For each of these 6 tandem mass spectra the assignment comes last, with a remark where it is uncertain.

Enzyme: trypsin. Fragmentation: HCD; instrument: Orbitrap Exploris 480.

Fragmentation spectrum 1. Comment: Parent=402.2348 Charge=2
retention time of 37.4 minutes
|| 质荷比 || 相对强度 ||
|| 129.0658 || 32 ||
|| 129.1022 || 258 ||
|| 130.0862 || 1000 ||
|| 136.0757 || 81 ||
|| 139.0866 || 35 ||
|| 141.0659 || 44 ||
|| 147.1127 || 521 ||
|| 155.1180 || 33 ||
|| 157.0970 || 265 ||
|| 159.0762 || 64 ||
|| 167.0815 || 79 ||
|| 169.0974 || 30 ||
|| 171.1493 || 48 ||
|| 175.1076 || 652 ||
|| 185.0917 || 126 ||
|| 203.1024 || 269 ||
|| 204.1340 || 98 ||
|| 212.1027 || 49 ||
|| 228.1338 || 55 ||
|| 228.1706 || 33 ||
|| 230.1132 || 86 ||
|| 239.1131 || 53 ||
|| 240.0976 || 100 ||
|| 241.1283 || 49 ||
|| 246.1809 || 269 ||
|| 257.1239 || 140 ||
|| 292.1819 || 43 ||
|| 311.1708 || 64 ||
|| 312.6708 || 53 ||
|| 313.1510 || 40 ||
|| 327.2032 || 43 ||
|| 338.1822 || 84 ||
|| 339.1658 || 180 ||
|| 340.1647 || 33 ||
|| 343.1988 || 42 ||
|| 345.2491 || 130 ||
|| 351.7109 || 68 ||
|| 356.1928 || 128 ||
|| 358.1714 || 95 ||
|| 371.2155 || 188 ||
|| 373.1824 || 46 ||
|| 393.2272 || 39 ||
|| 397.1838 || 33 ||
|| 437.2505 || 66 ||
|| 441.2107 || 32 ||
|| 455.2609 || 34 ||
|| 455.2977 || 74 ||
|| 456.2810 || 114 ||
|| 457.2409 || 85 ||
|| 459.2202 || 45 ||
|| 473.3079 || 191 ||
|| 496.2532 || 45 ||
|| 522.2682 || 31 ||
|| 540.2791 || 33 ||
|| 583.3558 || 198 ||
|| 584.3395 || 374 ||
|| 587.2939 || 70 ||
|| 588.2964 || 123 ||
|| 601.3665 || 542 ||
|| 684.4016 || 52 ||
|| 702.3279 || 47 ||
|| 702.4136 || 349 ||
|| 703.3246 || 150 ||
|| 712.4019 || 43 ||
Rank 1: TTQQVVK (0.99)
Chemical formula: C34H62N10O12; Termini: one end was not made by the enzyme
Annotated peaks:
- 129.10: y1-H2O
- 130.09: y1-NH3
- 147.11: y1
- 175.11: a2
- 185.09: b2-H2O
- 203.10: b2
- 212.10: internal TQ-H2O
- 228.13: internal QV
- 228.17: y2-H2O
- 230.11: internal TQ
- 246.18: y2
- 257.12: internal QQ
- 313.15: b3-H2O
- 327.20: internal QVV
- 343.20: y6-NH3++
- 345.25: y3
- 351.71: y6++
- 356.19: internal QQV
- 358.17: internal TQQ
- 393.23: p-H2O++
- 441.21: b4-H2O
- 455.26: internal QQVV
- 455.30: y4-H2O
- 456.28: y4-NH3
- 457.24: internal TQQV
- 459.22: b4
- 473.31: y4
- 540.28: b5-H2O
- 584.34: y5-NH3
- 601.37: y5
- 684.40: y6-H2O
- 702.41: y6

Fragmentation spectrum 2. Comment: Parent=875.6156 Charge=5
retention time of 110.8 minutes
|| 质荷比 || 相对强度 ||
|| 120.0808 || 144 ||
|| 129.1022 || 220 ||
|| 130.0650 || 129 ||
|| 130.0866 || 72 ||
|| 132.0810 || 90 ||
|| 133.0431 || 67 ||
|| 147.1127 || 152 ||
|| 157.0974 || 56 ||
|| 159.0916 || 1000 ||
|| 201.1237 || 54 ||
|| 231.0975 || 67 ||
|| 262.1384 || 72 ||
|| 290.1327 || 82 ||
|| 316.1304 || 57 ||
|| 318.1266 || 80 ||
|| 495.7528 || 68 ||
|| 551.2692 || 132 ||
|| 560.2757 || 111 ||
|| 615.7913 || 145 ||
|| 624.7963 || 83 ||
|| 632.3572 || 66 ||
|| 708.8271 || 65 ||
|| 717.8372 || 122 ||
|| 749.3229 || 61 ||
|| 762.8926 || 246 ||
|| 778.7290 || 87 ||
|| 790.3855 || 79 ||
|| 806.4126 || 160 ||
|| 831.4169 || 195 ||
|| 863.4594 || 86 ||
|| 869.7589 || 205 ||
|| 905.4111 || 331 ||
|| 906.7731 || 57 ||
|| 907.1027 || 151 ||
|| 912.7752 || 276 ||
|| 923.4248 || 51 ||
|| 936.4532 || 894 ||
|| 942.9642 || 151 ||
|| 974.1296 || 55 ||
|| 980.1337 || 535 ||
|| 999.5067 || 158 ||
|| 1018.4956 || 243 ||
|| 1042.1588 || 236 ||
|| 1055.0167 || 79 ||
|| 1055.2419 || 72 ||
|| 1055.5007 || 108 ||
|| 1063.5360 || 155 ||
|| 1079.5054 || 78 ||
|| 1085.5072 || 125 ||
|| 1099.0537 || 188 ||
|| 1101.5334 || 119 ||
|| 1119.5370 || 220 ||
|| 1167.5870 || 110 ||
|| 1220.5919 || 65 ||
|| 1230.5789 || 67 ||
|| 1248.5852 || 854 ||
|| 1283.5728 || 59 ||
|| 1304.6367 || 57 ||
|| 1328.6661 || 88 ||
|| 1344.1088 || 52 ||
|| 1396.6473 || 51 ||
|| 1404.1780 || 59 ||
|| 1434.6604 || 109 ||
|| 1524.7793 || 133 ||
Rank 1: GVFNRSEDLTEWMAEDGTHAQIC[Carbamidomethyl]LSPVSFLSRQSNFDK at M+2 (0.99)
Chemical formula: C189H287N53O63S2
Annotated peaks:
- 120.08: immonium F
- 129.10: a2
- 130.09: y1-NH3
- 133.04: immonium C(cam)
- 147.11: y1
- 157.10: b2
- 159.09: immonium W
- 201.12: internal LS
- 231.10: internal TE
- 262.14: y2
- 290.13: internal WM-CO
- 316.13: internal EW
- 318.13: internal WM
- 551.27: b10-H2O++
- 560.28: b10++
- 615.79: b11-H2O++
- 624.80: b11++
- 708.83: b12-H2O++
- 717.84: b12++
- 762.89: y13++
- 778.73: y20+++
- 790.39: b7
- 806.41: y14++
- 831.42: y22+++
- 869.76: y23+++
- 905.41: b8
- 912.78: y24+++
- 936.45: y25+++
- 942.96: y16++
- 980.13: y26+++
- 999.51: y17++
- 1018.50: b9
- 1042.16: y27+++
- 1055.02: y18-NH3++
- 1063.54: y18++
- 1099.05: y19++
- 1101.53: b10-H2O
- 1119.54: b10
- 1167.59: y20++
- 1220.59: a11
- 1230.58: b11-H2O
- 1248.59: b11
- 1328.67: y11
- 1404.18: y25++
- 1434.66: b12
- 1524.78: y13

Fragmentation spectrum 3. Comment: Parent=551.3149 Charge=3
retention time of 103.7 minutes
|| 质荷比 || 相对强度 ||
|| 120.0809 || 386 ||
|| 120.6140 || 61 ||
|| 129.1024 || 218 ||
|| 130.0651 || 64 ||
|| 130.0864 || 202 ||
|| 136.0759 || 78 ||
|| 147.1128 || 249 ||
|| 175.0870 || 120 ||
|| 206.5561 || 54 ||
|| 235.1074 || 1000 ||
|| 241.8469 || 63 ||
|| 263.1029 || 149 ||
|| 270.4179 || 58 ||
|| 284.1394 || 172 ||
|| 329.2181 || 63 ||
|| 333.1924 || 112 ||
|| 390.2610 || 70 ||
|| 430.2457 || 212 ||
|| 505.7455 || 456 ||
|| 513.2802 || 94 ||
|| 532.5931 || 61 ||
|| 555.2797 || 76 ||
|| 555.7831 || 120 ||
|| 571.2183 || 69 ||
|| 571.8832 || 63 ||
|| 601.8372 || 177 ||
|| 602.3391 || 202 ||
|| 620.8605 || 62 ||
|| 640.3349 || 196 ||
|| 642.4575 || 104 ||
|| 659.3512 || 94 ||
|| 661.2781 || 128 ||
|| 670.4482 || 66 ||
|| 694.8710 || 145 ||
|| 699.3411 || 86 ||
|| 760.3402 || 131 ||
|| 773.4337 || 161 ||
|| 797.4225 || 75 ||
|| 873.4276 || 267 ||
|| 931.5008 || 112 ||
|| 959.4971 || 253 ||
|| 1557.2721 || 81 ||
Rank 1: [Carbamyl]-MDRQSVLHVLGILK (0.70); else none of these (0.30)
Annotated peaks:
- 129.10: y1-H2O
- 130.09: y1-NH3
- 147.11: y1
- 390.26: y7++
- 505.75: b8++
- 555.28: b9++
- 640.33: b11++
- 642.46: y6
- 661.28: b5
- 760.34: b6
- 873.43: b7

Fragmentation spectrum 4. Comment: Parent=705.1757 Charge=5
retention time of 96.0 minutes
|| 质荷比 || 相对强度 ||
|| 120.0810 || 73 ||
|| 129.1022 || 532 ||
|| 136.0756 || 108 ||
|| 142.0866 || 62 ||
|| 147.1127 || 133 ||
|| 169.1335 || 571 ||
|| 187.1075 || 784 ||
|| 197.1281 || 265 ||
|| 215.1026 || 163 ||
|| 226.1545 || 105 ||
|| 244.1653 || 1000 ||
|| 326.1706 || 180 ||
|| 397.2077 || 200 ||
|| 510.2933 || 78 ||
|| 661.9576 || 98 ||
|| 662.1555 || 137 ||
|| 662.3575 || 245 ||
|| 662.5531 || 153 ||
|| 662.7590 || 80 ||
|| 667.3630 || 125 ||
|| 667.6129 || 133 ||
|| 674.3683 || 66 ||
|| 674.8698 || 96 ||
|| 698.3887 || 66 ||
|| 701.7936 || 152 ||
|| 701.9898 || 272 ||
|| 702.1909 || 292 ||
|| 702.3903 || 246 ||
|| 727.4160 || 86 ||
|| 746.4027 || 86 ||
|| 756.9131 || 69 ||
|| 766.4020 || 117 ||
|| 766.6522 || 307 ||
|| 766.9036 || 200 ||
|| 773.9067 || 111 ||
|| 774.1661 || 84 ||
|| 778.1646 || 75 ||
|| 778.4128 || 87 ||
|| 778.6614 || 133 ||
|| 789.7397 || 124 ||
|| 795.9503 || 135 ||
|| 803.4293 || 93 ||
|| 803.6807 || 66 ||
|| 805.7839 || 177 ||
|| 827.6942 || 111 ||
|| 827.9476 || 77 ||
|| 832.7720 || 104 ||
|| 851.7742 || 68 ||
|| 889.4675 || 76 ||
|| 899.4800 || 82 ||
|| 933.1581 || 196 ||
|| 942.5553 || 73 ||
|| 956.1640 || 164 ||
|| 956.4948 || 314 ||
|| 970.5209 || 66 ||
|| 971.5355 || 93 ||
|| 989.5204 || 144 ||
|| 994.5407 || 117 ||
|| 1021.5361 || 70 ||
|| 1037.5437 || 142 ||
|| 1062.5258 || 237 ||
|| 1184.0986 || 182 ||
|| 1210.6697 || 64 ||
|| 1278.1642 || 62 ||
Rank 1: DVPVEALTTVKPYC[Carbamidomethyl]NEIHAQAQLWLKRDPK at M+2 (0.90)
Chemical formula: C158H251N43O46S
Annotated peaks:
- 129.10: y1-H2O
- 136.08: immonium Y
- 147.11: y1
- 187.11: a2
- 215.10: b2
- 226.15: y2-H2O
- 244.17: y2
- 326.17: internal PVE
- 397.21: internal PVEA
- 510.29: internal PVEAL
- 661.96: y28^5
- 662.16: y28^5 isotope
- 662.36: y28^5 2nd isotope
- 662.55: y28^5 3rd isotope
- 727.42: y12++
- 789.74: y19+++
- 795.95: y13++
- 942.56: y7
- 970.52: y24+++
- 1184.10: y19++

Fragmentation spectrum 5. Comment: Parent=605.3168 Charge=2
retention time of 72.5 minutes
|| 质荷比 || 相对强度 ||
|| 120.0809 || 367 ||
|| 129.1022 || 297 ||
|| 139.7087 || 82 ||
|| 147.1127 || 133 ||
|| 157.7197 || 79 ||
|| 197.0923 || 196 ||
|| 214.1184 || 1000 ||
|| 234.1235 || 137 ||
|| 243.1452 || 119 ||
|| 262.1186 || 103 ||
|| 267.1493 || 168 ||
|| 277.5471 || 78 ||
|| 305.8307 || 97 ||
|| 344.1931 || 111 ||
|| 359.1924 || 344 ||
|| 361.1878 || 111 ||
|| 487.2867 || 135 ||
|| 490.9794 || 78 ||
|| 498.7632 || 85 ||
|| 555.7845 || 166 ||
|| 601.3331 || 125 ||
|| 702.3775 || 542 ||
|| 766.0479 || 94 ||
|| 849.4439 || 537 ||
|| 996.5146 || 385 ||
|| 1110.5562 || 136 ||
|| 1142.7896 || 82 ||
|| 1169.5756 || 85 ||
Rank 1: VNFFTNKPDK (0.99)
Chemical formula: C56H84N14O16; Termini: one end was not made by the enzyme
Annotated peaks:
- 120.08: immonium F
- 129.10: y1-H2O
- 147.11: y1
- 197.09: b2-NH3
- 214.12: b2
- 234.12: internal NF-CO
- 243.15: internal NK
- 262.12: internal NF
- 344.19: internal TNK
- 359.19: y3
- 361.19: b3
- 487.29: y4
- 498.76: y8++
- 555.78: y9++
- 601.33: y5
- 702.38: y6
- 849.44: y7
- 996.51: y8
- 1110.56: y9

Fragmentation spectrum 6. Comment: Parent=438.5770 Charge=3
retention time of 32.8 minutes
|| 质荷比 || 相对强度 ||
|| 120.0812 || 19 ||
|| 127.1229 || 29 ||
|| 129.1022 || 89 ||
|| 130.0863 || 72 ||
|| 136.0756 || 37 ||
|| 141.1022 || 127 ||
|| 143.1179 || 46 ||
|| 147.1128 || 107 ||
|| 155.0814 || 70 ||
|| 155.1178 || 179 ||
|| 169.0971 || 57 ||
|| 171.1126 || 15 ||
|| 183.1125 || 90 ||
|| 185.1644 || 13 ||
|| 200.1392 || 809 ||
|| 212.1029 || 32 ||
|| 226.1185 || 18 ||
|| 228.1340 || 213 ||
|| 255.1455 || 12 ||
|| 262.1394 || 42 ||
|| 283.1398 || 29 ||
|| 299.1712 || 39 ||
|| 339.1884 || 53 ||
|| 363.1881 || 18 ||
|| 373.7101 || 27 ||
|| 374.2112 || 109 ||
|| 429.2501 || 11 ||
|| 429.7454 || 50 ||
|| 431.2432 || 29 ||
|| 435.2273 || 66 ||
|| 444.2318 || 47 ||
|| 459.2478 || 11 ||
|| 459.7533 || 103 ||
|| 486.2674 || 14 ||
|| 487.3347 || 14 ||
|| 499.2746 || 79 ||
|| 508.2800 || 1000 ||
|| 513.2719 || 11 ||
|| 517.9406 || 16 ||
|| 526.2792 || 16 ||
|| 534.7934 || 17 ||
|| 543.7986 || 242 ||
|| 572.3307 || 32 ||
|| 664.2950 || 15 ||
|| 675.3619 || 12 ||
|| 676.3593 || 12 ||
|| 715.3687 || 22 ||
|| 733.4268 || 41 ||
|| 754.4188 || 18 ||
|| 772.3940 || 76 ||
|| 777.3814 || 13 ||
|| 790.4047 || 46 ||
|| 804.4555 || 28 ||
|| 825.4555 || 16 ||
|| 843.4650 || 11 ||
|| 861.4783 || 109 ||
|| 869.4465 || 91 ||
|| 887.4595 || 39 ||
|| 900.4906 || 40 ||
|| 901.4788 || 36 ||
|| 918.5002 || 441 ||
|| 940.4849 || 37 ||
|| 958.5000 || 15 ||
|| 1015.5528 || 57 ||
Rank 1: [Carbamidomethyl]-AVAPGGATRLTDK (0.70); else none of these (0.30)
Annotated peaks:
- 129.10: y1-H2O
- 130.09: y1-NH3
- 141.10: internal AP-CO
- 143.12: internal VA-CO
- 147.11: y1
- 155.08: internal PG
- 169.10: internal AP
- 171.11: internal VA
- 200.14: a2
- 212.10: internal PGG
- 226.12: internal APG
- 228.13: b2
- 262.14: y2
- 283.14: internal APGG
- 299.17: b3
- 339.19: y10+++
- 363.19: y3
- 431.24: y8++
- 459.25: y4-NH3
- 459.75: y9++
- 486.27: internal RLTD
- 499.27: y10-H2O++
- 508.28: y10++
- 534.79: y11-H2O++
- 543.80: y11++
- 733.43: y6
- 804.46: y7
- 843.47: y8-H2O
- 861.48: y8
- 900.49: y9-H2O
- 901.48: y9-NH3
- 918.50: y9
- 1015.55: y10